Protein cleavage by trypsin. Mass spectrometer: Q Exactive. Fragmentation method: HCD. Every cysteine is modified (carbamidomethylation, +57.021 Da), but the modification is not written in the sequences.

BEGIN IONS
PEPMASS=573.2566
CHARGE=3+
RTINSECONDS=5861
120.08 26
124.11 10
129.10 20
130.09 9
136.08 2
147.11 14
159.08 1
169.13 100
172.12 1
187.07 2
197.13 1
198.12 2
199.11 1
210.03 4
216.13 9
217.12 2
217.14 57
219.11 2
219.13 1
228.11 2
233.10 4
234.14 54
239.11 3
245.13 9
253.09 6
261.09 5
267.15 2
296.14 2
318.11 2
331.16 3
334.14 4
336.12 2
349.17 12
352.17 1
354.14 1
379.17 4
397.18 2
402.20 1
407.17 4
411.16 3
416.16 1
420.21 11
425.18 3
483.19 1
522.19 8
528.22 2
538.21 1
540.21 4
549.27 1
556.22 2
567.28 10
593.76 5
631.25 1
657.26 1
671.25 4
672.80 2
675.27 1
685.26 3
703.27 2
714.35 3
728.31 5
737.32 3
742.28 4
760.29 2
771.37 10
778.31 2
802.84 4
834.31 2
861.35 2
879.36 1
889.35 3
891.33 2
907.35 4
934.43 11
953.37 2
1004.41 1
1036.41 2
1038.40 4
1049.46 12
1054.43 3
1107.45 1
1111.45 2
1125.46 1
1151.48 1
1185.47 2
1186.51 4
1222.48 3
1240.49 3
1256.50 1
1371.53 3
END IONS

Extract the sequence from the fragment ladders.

Since the precursor at m/z 573.2566 has charge 3+, its neutral mass is 1716.748 Da.

For the y series, read from the C-terminus and start from water plus a proton (19.018):
y1 147.11: +128.09 = K
y2 234.14: +87.03 = S
y3 349.17: +115.03 = D
y4 420.21: +71.04 = A
y5 567.28: +147.07 = F
y6 714.35: +147.07 = F
y7 771.37: +57.02 = G
y8 934.43: +163.06 = Y
y9 1049.46: +115.03 = D
y10 1186.51: +137.05 = H
Gap between the last y ion and the whole peptide (MH+): 531.25 = an unread stretch

b ladder (N-terminus first), start = proton (1.007):
b2 245.13: +244.12 = a gap that could be F + P, or L/I + M
b 1004.41: +759.28 = an unread stretch
b 1151.48: +147.07 = F

Given the precursor mass, the b ion at 245.13 and the y ion at 1186.51 break bonds that are 287.12 apart: a gap that could be M + R, or T + W

What the steps support is [gap 244.12][gap 287.12]HDYGFFADSK; they leave the rest open.

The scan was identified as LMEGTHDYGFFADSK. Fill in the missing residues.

244.12: LM, 244.125 by calculation
287.12: EGT, 287.112 by calculation
Its calculated mass is 1716.745 Da, and the precursor gives 1716.748.

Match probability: 99%
Ion assignments: imm(F) = 120.08; y1-H2O = 129.10; y1-NH3 = 130.09; imm(Y) = 136.08; y1 = 147.11; internal GT = 159.08; internal EG = 187.07; y2-H2O = 216.13; y2-NH3 = 217.12; a2 = 217.14; internal FA = 219.11; internal ME-CO = 233.10; y2 = 234.14; internal TH = 239.11; b2 = 245.13; internal HD = 253.09; internal ME = 261.09; internal GTH = 296.14; internal MEG = 318.11; y3-H2O = 331.16; internal FAD = 334.14; internal DYG = 336.12; y3 = 349.17; internal GFF = 352.17; internal THD = 354.14; y4-H2O = 402.20; internal GTHD = 411.16; internal HDY = 416.16; y4 = 420.21; internal EGTH = 425.18; internal DYGF = 483.19; y5-H2O = 549.27; y5 = 567.28; y10++ = 593.76; y12++ = 672.80; y6 = 714.35; y13-H2O++ = 728.31; y13++ = 737.32; y7 = 771.37; y14++ = 802.84; y8 = 934.43; b9 = 1004.41; y9 = 1049.46; b10 = 1151.48; y10 = 1186.51